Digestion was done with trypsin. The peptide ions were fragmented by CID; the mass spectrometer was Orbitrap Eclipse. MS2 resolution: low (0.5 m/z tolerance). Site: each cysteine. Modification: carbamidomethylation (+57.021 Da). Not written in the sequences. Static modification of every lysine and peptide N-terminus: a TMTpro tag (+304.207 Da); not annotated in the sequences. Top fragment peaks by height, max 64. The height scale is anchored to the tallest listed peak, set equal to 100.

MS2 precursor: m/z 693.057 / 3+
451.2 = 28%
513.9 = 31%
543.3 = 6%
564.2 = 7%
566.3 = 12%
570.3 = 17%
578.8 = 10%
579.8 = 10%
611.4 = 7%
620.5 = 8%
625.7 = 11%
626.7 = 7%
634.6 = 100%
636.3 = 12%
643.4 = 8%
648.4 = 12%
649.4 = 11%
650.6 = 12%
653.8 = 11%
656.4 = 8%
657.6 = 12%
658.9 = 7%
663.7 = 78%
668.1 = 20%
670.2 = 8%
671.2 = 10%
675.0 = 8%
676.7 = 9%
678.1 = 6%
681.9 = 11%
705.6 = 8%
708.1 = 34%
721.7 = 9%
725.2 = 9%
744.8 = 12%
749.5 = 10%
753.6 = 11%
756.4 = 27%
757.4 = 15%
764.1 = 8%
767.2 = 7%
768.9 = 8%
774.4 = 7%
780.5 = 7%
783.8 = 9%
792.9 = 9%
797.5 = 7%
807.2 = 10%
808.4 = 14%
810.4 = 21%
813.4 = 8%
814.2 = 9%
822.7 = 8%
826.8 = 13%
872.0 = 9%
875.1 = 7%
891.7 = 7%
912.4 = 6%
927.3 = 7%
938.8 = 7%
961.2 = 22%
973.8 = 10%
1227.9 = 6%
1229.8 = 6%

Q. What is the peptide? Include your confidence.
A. {"LEHEVNIQFPDK": 0.99}

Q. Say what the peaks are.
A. b8++ (634.6) | y3+ (663.7) | b9++ (708.1) | b6++ (513.9) | y1+ (451.2) | b10++ (756.4) | y4+ (810.4) | b7++ (570.3) | y2+ (566.3) | b11++ (814.2) | b4+ (813.4) | a3+ (656.4) | b5+ (912.4)

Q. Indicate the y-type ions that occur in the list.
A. y1, y2, y3 and y4.

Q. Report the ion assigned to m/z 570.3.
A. The peak at m/z 570.3 belongs to b7++, i.e. the first 7 residues (LEHEVNI), charge 2+.

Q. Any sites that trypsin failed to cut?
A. None.